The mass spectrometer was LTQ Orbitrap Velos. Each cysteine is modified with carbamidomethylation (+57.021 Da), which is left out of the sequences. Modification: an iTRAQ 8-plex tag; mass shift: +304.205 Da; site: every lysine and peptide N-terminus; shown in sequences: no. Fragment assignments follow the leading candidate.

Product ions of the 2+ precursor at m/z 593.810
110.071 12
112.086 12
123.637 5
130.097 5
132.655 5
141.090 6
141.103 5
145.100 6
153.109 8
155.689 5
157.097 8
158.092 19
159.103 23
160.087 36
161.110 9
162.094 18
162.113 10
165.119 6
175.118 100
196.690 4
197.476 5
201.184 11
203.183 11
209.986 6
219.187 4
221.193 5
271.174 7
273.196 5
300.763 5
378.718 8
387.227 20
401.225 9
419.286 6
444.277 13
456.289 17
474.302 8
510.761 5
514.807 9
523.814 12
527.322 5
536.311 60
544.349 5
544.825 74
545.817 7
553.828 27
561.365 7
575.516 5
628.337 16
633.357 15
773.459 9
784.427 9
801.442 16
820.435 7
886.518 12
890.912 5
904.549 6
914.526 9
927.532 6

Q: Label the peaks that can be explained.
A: y1 +R at 175.118; b3 +RGD at 633.357; y1-NH3 at 158.092; y2-NH3 at 271.174; y4-H3PO4 at 456.289; y6-H3PO4 at 628.337; b5-H3PO4 at 801.442; b5-H3PO4²⁺ at 401.225; b6-H3PO4 at 914.526; precursor-H3PO4²⁺ at 544.825; Imm-R-NH3 at 112.086

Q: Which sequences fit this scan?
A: RGDS[+79.9663]VLR [0.90]

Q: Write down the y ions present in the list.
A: y1.

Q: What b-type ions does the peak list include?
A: b3.

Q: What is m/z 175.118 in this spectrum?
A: Assignment for m/z 175.118: y1, i.e. the last residue (R), charge 1+.